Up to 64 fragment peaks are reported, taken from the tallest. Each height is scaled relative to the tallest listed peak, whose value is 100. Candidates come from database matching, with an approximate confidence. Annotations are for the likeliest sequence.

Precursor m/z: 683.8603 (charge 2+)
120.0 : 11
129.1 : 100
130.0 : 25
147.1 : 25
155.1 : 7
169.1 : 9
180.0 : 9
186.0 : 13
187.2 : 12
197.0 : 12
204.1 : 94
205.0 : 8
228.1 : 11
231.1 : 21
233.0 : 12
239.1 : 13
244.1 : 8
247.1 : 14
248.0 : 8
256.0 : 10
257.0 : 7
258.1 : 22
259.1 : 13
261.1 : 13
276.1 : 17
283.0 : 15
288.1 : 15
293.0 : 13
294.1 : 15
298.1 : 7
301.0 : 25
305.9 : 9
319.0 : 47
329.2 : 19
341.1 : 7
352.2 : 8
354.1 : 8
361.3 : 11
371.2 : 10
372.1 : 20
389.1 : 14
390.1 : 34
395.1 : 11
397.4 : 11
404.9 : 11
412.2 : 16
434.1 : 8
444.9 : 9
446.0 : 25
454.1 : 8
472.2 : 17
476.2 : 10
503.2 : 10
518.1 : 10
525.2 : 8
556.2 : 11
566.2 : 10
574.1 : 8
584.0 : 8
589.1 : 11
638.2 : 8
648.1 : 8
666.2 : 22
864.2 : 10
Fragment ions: 147.1 -> y1 +K, 204.1 -> y2 +G, 319.0 -> y3 +N[Deamidated], 390.1 -> y4 +A, 503.2 -> y5 +I, 352.2 -> y7 2+ +EA, 276.1 -> b2 +KF, 389.1 -> b3 +L, 129.1 -> y1-H2O, 186.0 -> y2-H2O, 258.1 -> b2-H2O, 371.2 -> b3-H2O, 361.3 -> a3, 372.1 -> b3-NH3 or y4-H2O, 120.0 -> imm(F)
Call: KFLM[Oxidation]QEAIAN[Deamidated]GK
P(correct): 0.99
Formula: C60H99N15O19S
Calculated mass: 1365.6962 Da
Error: +7.2 ppm
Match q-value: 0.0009
Protein match: Uncharacterized protein ORF127 (ORF127, F1D1F0)
Protein positions: 81-92
Neutral mass: 1365.706 Da

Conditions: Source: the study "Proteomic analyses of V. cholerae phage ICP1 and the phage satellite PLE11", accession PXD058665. Species listed for the study: Vibrio cholerae O1 biovar El Tor str. N16961 and Vibrio phage ICP1_2006_E. Virions purified by micellar extraction, centrifugation and gel filtration; pooled fractions run on SDS-PAGE, lanes cut and trypsin digested in gel; nanoLC C18 140-min gradient, Orbitrap Fusion Lumos data-dependent top-20 MS/MS; PEAKS search. Recorded for this sample: strain: ICP1_2006_Dha_E deltaCRISPR deltacas2-3; material: purified ICP1 virions; genotype: PLE-negative host; treatment: infection with ICP1_2006_Dha_E deltaCRISPR deltacas2-3 at MOI 2.5. Enzymatic digestion was performed using trypsin. Instrument: Orbitrap Fusion Lumos (fragmentation by HCD). Fragment masses are of low resolution, good to about 0.5 m/z.